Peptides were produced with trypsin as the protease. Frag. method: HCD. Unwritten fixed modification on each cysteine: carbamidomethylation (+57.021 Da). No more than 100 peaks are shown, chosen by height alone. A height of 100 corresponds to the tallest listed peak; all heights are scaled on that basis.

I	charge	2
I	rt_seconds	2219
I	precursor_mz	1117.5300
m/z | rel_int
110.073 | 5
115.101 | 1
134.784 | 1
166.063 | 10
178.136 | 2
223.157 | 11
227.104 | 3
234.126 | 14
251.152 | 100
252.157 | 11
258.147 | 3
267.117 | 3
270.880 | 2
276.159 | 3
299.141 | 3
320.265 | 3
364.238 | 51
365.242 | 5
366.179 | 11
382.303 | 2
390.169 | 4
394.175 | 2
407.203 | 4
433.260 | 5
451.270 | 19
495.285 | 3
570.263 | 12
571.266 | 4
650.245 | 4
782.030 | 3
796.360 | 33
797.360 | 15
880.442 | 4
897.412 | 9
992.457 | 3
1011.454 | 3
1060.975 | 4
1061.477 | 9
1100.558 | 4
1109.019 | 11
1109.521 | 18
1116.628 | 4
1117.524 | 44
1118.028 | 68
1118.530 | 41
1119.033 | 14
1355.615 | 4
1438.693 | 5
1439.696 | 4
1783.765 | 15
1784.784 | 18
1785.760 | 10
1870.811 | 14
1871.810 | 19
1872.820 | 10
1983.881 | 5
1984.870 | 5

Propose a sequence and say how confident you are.
LHISPSNMTNQNTPEYMEK
Confidence: fairly high

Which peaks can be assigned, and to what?
immonium H 110.073, a2 223.157, int(PE) 227.104, b2 251.152, b2+i 252.157, y2-H2O 258.147, y2 276.159, b3 364.238, b3+i 365.242, y3-NH3 390.169, y3 407.203, b4-H2O 433.260, b4 451.270, y4 570.263, y4+i 571.266, y6 796.360, y6+i 797.360, b8 880.442, y7 897.412, y17²⁺ 992.457, y8 1011.454, y18²⁺ 1060.975, y18²⁺+i 1061.477, parent-NH3²⁺ 1109.019, parent-NH3²⁺+i 1109.521, parent²⁺ 1117.524, parent²⁺+i 1118.028, parent²⁺+2i 1118.530, parent²⁺+3i 1119.033, b13 1438.693, b13+i 1439.696, y15 1783.765, y16 1870.811, y16+i 1871.810, y16+2i 1872.820, y17 1983.881, y17+i 1984.870

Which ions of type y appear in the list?
y2, y3, y4, y6, y7, y8, y15, y16, y17 and y18.

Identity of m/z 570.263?
The peak at m/z 570.263 belongs to y4, i.e. the last 4 residues (YMEK), charge 1+.